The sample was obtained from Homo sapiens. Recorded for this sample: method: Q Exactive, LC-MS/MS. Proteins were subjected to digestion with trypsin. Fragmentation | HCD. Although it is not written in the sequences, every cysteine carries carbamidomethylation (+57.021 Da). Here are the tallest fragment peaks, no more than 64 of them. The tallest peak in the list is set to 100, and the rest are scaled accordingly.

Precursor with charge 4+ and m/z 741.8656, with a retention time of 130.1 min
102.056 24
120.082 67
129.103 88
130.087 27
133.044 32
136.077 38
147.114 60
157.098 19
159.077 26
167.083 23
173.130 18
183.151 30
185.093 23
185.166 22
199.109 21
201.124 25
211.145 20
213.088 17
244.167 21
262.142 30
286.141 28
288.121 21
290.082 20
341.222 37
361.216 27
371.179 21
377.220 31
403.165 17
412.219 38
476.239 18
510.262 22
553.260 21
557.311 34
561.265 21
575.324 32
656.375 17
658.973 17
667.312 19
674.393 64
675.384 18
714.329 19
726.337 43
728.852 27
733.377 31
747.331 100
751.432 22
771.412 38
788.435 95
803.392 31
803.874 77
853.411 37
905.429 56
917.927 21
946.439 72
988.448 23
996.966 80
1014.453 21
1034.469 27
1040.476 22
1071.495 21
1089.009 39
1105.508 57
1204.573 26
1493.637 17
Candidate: KTFPTVNPSTGEVICQ(deam)VAEGDKEDVDK
How sure: confident, 99%
Mods: deamidation on Q16
Calculated mass: 2963.4070 Da
Share of listed intensity explained: 80%
Cleavages seen: 21 of 26
Taxon: Homo sapiens
Residues whose order the peaks leave open: K1-F3, P4-T5, G20-D21, K22-E23
Interpreted peaks:
102.056 24 imm. E
120.082 67 imm. F
129.103 88 y1-H2O
130.087 27 y1-NH3
133.044 32 imm. C(cam)
136.077 38 none
147.114 60 y1
157.098 19 internal-PS-CO
159.077 26 internal-TG
167.083 23 internal-PS-H2O
173.130 18 internal-TV-CO
183.151 30 none
185.093 23 internal-PS
185.166 22 none
199.109 21 internal-PT
201.124 25 internal-TV
211.145 20 none
213.088 17 none
244.167 21 none
262.142 30 y2
286.141 28 internal-PST
288.121 21 internal-TGE
290.082 20 internal-CQ(deam)
341.222 37 none
361.216 27 y3
371.179 21 none
377.220 31 b3
403.165 17 internal-ICQ(deam)
412.219 38 internal-PTVN
476.239 18 y4
510.262 22 none
553.260 21 y10^2
557.311 34 b5-H2O
561.265 21 none
575.324 32 b5
656.375 17 b6-H2O
658.973 17 none
667.312 19 y12^2
674.393 64 b6
675.384 18 none
714.329 19 none
726.337 43 y20^3
728.852 27 none
733.377 31 y6
747.331 100 y13^2
751.432 22 none
771.412 38 b7-NH3
788.435 95 b7
803.392 31 none
803.874 77 y14^2
853.411 37 y15^2
905.429 56 y8
917.927 21 y16^2
946.439 72 y17^2
988.448 23 y18-NH3^2
996.966 80 y18^2
1014.453 21 none
1034.469 27 y9
1040.476 22 y19^2
1071.495 21 none
1089.009 39 y20^2
1105.508 57 y10
1204.573 26 y11
1493.637 17 y13